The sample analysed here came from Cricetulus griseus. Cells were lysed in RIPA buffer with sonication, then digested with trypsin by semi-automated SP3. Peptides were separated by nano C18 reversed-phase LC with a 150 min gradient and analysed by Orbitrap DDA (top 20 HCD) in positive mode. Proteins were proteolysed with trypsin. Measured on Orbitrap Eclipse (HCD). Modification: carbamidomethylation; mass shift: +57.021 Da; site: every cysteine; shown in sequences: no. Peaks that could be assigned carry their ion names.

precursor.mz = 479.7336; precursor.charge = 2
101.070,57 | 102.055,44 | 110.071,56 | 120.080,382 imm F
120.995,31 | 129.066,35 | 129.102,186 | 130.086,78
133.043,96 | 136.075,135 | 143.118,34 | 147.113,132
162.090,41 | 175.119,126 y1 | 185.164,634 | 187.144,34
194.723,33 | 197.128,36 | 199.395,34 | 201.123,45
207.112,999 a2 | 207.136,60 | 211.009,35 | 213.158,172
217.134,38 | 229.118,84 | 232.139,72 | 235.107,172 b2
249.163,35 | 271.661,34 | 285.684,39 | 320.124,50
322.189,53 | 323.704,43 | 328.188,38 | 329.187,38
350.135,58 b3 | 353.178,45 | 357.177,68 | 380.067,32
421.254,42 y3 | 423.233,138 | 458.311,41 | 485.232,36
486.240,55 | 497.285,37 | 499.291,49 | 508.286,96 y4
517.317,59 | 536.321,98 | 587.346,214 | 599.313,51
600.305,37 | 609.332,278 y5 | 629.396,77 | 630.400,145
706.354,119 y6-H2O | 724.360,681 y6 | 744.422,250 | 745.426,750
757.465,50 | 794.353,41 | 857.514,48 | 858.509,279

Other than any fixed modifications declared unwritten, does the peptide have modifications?
The answer is no.

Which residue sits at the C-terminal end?
Arginine [R].

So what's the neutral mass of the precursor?
957.453 Da, the result of (m/z minus 1.00728) times 2.

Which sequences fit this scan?
SFDTSFVR
Match confidence: near certain, 99%

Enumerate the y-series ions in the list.
y1, y3, y4, y5 and y6.